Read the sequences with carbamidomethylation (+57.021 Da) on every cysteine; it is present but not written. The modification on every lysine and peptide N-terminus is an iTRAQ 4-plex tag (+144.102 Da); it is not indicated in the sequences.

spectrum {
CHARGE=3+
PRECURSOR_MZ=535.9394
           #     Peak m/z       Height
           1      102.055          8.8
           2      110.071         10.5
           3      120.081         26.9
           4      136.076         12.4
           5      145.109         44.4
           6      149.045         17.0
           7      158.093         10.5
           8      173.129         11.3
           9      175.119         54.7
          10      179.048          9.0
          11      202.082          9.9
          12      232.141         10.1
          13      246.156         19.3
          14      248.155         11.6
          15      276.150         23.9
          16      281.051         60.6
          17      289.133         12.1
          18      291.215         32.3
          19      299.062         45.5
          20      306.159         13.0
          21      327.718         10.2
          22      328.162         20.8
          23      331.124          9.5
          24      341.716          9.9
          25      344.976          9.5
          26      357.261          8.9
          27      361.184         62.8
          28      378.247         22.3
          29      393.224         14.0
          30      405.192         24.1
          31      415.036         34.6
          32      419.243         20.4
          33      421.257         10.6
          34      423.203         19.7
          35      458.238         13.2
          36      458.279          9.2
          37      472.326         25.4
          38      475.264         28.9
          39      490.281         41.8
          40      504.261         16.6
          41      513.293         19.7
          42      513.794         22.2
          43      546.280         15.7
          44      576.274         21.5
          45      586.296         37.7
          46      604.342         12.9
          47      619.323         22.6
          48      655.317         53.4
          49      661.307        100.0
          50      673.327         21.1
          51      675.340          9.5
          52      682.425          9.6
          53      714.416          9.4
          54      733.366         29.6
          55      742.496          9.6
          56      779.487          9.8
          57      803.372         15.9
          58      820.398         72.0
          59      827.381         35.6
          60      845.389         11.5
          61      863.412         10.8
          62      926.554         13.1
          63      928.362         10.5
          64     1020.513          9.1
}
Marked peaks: 175.12 y1 +R | 306.16 y2 +M | 419.24 y3 +L | 490.28 y4 +A | 619.32 y5 +E | 733.37 y6 +N | 820.40 y7 +S | 1020.51 y9 +SL | 232.14 b1 +S | 361.18 b2 +E | 458.24 b3 +P | 586.30 b4 +Q | 673.33 b5 +S | 158.09 y1-NH3 | 289.13 y2-NH3 | 803.37 y7-NH3 | 655.32 b5-H2O | 331.12 internal SNE | 102.06 imm(E) | 145.11 intact tag
Proposed peptide: SEPQSLSNEALMR - confident, 99%
Elemental formula: C63[13C]3H112N19[15N]O24S
Backbone bonds with an ion: 12 of 12
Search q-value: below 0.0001
Source protein: Diablo IAP-binding mitochondrial protein (Diablo, Q9JIQ3)
Protein's organism: Mus musculus
Residues whose order the peaks leave open: none

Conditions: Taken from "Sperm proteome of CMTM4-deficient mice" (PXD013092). The sample was sourced from Mus musculus. Experimental condition: material: sperm; itraq mix: Cmtm4 knockout and wild type. Proteins were subjected to digestion with trypsin. MS/MS acquired on Q Exactive.